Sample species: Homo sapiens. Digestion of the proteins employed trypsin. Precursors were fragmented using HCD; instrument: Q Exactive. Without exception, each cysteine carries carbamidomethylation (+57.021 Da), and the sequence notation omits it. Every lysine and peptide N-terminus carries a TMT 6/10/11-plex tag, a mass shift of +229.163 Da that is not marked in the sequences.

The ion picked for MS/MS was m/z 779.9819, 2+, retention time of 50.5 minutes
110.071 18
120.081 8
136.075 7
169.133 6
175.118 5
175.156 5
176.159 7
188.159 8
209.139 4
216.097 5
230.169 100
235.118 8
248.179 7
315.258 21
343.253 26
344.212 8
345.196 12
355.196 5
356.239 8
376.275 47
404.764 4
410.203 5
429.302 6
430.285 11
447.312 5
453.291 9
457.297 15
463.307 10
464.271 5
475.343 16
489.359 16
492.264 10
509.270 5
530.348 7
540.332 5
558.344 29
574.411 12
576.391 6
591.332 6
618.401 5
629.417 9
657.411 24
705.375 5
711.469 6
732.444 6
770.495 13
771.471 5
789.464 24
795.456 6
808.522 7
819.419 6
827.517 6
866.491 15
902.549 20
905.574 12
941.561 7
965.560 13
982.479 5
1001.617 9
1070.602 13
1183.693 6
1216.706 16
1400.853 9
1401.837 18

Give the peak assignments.
- 376.28: y1 +K
- 489.36: y2 +I
- 618.40: y3 +E
- 732.44: y4 +N
- 789.46: y5 +G
- 902.55: y6 +L
- 1001.62: y7 +V
- 1216.71: y9 +SQ
- 343.25: b1 +I
- 430.29: b2 +S
- 558.34: b3 +Q
- 657.41: b4 +V
- 770.50: b5 +L
- 827.52: b6 +G
- 941.56: b7 +N
- 1070.60: b8 +E
- 1183.69: b9 +I
- 540.33: b3-H2O
- 315.26: a1
- 530.35: a3
- 629.42: a4
- 771.47: p-NH3++
- 216.10: int(SQ)
- 230.17: cleaved tag

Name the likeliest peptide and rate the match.
ISQVLGNEIK (confidence 99%)
Looks chimeric with: DFVNNYLSK, 2+, precursor 779.44. Ions: y2 463.31, b2 492.26, y3 576.39, b3 591.33, b4 705.38, b5 819.42, b6 982.48